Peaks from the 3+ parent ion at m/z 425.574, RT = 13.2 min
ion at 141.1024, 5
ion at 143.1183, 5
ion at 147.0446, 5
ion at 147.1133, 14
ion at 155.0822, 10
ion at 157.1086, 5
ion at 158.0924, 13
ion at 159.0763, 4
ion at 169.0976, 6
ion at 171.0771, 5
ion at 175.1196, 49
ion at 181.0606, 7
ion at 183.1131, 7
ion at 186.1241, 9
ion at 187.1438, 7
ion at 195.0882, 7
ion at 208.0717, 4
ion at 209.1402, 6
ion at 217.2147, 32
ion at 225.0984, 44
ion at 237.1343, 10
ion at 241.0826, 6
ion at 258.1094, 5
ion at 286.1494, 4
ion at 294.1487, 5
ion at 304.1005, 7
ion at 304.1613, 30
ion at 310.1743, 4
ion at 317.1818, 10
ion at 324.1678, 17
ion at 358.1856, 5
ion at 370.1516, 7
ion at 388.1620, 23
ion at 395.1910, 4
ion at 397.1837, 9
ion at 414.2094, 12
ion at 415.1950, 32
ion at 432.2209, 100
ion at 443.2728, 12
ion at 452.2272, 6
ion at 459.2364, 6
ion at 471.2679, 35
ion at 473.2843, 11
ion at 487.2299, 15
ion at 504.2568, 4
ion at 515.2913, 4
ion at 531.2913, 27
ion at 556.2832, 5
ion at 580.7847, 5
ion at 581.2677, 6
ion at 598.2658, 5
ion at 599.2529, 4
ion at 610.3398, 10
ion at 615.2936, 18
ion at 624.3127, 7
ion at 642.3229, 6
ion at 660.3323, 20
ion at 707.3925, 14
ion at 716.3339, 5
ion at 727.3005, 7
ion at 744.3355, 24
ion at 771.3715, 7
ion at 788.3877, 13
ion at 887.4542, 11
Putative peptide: RGGSLPPHAQVR, probability 0.99
Modified residues: none
Formula: C54H91N21O15
Monoisotopic mass: 1273.7004 Da
Matched intensity: 22%
Bonds covered: 7 of 11
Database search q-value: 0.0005
Neutral mass: 1273.700 Da
Interpreted peaks: 175.1196 (y1), 473.2843 (y4), 610.3398 (y5), 707.3925 (y6), 531.2913 (y10++), 358.1856 (b4), 471.2679 (b5), 157.1086 (y1-H2O), 158.0924 (y1-NH3), 443.2728 (a5)

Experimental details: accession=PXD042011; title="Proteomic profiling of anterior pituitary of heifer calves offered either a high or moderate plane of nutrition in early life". Derived from Bos taurus. Conditions of this sample: material: anterior pituitary; treatment: high plane of nutrition; time: 21 weeks of age. The digestion used trypsin. The fragmentation method was HCD, and the measurements were made on Q Exactive HF.